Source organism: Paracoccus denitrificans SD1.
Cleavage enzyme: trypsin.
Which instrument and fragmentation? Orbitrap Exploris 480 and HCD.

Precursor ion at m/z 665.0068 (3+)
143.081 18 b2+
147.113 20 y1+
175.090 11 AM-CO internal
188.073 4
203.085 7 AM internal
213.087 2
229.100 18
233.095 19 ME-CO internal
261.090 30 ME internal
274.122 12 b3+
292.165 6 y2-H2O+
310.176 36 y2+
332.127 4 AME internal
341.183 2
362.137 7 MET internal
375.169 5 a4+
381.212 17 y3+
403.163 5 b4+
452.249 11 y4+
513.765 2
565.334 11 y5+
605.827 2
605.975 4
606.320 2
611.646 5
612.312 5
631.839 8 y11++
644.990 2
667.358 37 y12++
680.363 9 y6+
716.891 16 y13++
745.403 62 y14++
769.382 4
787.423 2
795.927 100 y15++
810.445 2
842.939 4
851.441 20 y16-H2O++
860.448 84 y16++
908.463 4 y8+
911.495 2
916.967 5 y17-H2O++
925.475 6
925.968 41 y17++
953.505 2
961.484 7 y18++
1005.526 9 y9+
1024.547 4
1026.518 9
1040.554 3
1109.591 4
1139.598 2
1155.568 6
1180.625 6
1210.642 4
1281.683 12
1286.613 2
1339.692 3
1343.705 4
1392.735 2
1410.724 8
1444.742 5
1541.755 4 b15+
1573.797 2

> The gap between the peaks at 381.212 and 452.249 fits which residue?
The residue matching the gap of 71.037 is alanine (A), residue mass 71.037.

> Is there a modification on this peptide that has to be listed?
No modification to report.

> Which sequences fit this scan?
AAMETGVATRPLDDIAAYK
Reliability: firm, 99%
Alternative assignments: none